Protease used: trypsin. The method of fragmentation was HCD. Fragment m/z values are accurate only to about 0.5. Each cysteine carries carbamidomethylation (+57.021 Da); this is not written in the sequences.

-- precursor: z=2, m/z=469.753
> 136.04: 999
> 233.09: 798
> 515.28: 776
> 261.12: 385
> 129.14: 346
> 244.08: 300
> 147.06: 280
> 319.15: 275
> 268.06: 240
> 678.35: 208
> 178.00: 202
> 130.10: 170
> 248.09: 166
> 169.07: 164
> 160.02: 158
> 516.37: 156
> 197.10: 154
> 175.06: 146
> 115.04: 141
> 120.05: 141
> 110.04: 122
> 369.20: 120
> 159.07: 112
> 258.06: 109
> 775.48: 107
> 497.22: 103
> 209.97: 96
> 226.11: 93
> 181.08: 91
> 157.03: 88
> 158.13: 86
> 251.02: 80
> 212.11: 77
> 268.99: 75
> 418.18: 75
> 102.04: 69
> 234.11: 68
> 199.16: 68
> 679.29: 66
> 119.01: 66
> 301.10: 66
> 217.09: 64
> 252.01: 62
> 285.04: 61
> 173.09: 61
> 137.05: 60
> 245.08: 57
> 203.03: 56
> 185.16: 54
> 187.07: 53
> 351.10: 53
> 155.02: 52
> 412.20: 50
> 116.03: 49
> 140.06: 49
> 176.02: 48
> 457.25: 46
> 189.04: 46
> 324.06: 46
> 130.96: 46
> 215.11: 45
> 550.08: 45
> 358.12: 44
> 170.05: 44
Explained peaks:
| m/z | ion |
|---|---|
| 147.06 | y1 |
| 248.09 | y2 |
| 319.15 | y3 |
| 418.18 | y4 |
| 515.28 | y5 |
| 258.06 | y5++ |
| 678.35 | y6 |
| 775.48 | y7 |
| 261.12 | b2 |
| 129.14 | y1-H2O |
| 301.10 | y3-H2O |
| 244.08 | b2-NH3 |
| 233.09 | a2 |
| 516.37 | y5 isotope |
| 679.29 | y6 isotope |
Sequences that fit: {"YPYPVATK": "very strong"}
Calculated monoisotopic mass: 937.4909 Da
Explained intensity: 45%
Cleavages seen: 7 of 7
Order not fixed by the main ion series: none